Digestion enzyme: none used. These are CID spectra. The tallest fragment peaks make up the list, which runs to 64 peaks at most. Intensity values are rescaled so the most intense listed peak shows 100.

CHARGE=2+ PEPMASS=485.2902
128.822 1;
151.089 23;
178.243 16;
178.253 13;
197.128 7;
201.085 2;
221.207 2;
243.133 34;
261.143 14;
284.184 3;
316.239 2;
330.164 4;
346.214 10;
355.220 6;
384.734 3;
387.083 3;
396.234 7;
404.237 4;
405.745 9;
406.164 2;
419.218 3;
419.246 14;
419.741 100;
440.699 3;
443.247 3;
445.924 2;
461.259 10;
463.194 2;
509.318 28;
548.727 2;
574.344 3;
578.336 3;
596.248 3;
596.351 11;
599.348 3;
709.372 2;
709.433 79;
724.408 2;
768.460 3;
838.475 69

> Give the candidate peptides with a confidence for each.
RPAAISIEI (prob. 99%)

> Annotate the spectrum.
419.74 -> b8(2+); 709.43 -> b7; 838.48 -> b8; 243.13 -> y2-18; 509.32 -> b5; 261.14 -> y2; 596.35 -> b6; 461.26 -> y4; 346.21 -> b7-18(2+); 396.23 -> b4; 355.22 -> b7(2+); 330.16 -> internal-SIE; 578.34 -> b6-18; 443.25 -> y4-18; 574.34 -> y5

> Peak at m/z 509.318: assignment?
m/z 509.318 is b5: the first 5 residues (RPAAI), charge 1+.

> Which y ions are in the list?
y2, y4 and y5.